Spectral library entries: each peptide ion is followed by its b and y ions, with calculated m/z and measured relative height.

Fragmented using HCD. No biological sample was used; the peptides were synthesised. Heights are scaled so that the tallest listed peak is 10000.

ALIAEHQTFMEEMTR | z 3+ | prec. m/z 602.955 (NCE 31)
175.119,10000 <y1>
185.128,7617 <b2>
276.167,1371 <y2>
298.213,499 <b3>
318.179,376 <b6++>
407.207,1604 <y3>
506.267,86 <b9++>
536.250,1737 <y4>
586.757,441 <y9++>
655.287,1907 <y10++>
665.292,2494 <y5>
719.808,895 <y11++>
755.327,1708 <y12++>
763.410,1763 <b7>
796.333,1689 <y6>
811.869,1989 <y13++>
864.457,1980 <b8>
943.401,920 <y7>
1044.449,992 <y8>
1142.566,272 <b10>
1309.566,322 <y10>
1400.651,189 <b12>

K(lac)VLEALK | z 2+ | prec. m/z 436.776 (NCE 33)
147.113,6514 <y1>
260.197,2959 <y2>
300.192,2585 <b2>
331.234,3975 <y3>
413.276,989 <b3>
460.277,2394 <y4>
542.318,759 <b4>
573.361,10000 <y5>
613.356,445 <b5>
672.429,4111 <y6>

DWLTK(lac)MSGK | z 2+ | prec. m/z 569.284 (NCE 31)
147.113,1114 <y1>
204.134,1235 <y2>
291.166,2094 <y3>
302.114,10000 <b2>
362.189,259 <y6++>
415.198,835 <b3>
418.731,184 <y7++>
422.207,2693 <y4>
424.205,57 <b6++>
496.231,135 <b8++>
511.771,79 <y8++>
516.245,327 <b4>
622.323,2400 <y5>
723.371,8271 <y6>
836.455,7876 <y7>
847.402,50 <b6>

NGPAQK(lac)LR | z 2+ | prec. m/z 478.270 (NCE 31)
172.072,1558 <b2>
175.119,3740 <y1>
269.124,1249 <b3>
288.203,2668 <y2>
308.692,401 <y4++>
340.162,287 <b4>
344.211,91 <y5++>
392.737,10000 <y6++>
468.220,70 <b5>
488.319,3801 <y3>
616.378,5811 <y4>
668.336,37 <b6>
687.415,4487 <y5>
784.468,3057 <y6>
841.489,1086 <y7>

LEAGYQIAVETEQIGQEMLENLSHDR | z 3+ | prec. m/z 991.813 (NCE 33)
175.119,3313 <y1>
243.134,4463 <b2>
514.237,1799 <y4>
741.364,1877 <y6>
870.406,2194 <y7>
983.490,5078 <y8>
1014.968,2054 <y17++>
1114.531,3076 <y9>
1243.574,4097 <y10>
1428.654,10000 <y12>
1430.675,2593 <y25++>
1541.738,1846 <y13>

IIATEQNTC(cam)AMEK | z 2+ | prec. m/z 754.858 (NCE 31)
147.113,1765 <y1>
227.175,10000 <b2>
276.155,2080 <y2>
298.213,1416 <b3>
399.260,603 <b4>
407.196,1650 <y3>
478.233,3618 <y4>
555.731,386 <y9++>
606.255,905 <y10++>
638.264,1267 <y5>
656.361,190 <b6>
698.316,102 <y12++>
739.311,3359 <y6>
853.354,4050 <y7>
981.413,2703 <y8>
1110.455,2174 <y9>
1211.503,3718 <y10>
1282.540,8823 <y11>
1395.624,217 <y12>

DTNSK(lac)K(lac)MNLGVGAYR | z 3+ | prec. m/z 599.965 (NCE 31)
217.082,1559 <b2>
233.624,55 <y4++>
283.158,258 <y5++>
311.669,66 <y6++>
331.125,533 <b3>
338.182,649 <y2>
368.211,131 <y7++>
409.219,688 <y3>
409.698,339 <b6++>
418.157,659 <b4>
425.233,62 <y8++>
466.241,7173 <y4>
475.218,126 <b7++>
490.753,138 <y9++>
532.240,25 <b8++>
565.309,2452 <y5>
588.782,451 <b9++>
590.811,748 <y10++>
617.293,237 <b10++>
618.273,467 <b5>
622.331,10000 <y6>
690.869,103 <y11++>
730.856,29 <b13++>
734.385,49 <y12++>
735.415,1633 <y7>
812.388,37 <b14++>
818.389,1069 <b6>
849.458,2062 <y8>
949.430,393 <b7>
980.498,734 <y9>
1063.472,583 <b8>
1176.557,22 <b9>
1180.614,225 <y10>
1233.578,22 <b10>

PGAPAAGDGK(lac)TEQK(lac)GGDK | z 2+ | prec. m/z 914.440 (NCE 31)
147.113,2014 <y1>
155.081,3481 <b2>
226.119,6377 <b3>
262.140,1389 <y2>
319.161,1829 <y3>
323.171,657 <b4>
376.183,4104 <y4>
394.208,2412 <b5>
465.246,2983 <b6>
522.267,378 <b7>
562.765,285 <b12++>
576.299,2881 <y5>
637.294,2034 <b8>
694.315,153 <b9>
704.357,1204 <y6>
717.839,984 <y13++>
783.873,414 <b16++>
801.884,10000 <y15++>
833.400,1671 <y7>
837.402,1931 <y16++>
865.913,737 <y17++>
894.432,574 <b10>
934.448,2234 <y8>
995.479,550 <b11>
1124.522,629 <b12>
1134.564,50 <y9>
1191.585,3303 <y10>
1306.612,681 <y11>
1363.634,3740 <y12>
1434.671,1766 <y13>
1505.708,1017 <y14>
1602.761,1732 <y15>
1681.766,305 <b17>
1730.819,149 <y17>

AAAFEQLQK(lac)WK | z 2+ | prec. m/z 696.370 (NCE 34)
143.081,8320 <b2>
147.113,4082 <y1>
214.119,9419 <b3>
333.192,7637 <y2>
361.187,1137 <b4>
490.230,449 <b5>
533.308,8745 <y3>
618.288,850 <b6>
661.367,5181 <y4>
731.372,482 <b7>
774.451,7397 <y5>
902.509,6313 <y6>
1031.552,10000 <y7>
1178.620,5171 <y8>
1249.658,2128 <y9>

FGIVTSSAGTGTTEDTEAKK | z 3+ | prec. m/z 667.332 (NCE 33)
147.113,3855 <y1>
205.097,7344 <b2>
275.208,1509 <y2>
318.181,10000 <b3>
346.245,3062 <y3>
417.250,1299 <b4>
475.287,976 <y4>
540.264,917 <y10++>
576.335,3567 <y5>
619.299,2864 <y12++>
654.818,2216 <y13++>
691.362,3115 <y6>
692.361,1401 <b7>
698.334,2015 <y14++>
741.850,2112 <y15++>
792.373,4536 <y16++>
820.405,2905 <y7>
841.908,2751 <y17++>
921.452,5361 <y8>
921.468,5361 <b10>
926.960,848 <y19++>
1022.500,2505 <y9>
1079.521,9824 <y10>
1079.537,9824 <b12>
1180.569,4172 <y11>
1180.584,4172 <b13>
1237.591,9028 <y12>
1308.628,2905 <y13>
1309.627,1732 <b14>
1395.660,1877 <y14>
1482.692,1619 <y15>

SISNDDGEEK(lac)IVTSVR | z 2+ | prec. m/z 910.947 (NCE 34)
175.119,10000 <y1>
201.123,3354 <b2>
274.187,1455 <y2>
361.219,2192 <y3>
462.267,8047 <y4>
561.336,7197 <y5>
674.420,4534 <y6>
874.536,2773 <y7>
1003.578,3523 <y8>
1189.642,2739 <y10>
1419.696,1715 <y12>

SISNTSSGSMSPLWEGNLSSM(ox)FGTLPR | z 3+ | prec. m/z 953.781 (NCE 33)
175.119,9678 <y1>
201.123,2097 <b2>
272.172,10000 <y2>
385.256,1520 <y3>
543.325,1488 <y5>
837.429,1597 <y7>
924.461,2166 <y8>
1011.493,3464 <y9>
1124.577,934 <y10>
1295.641,1753 <y12>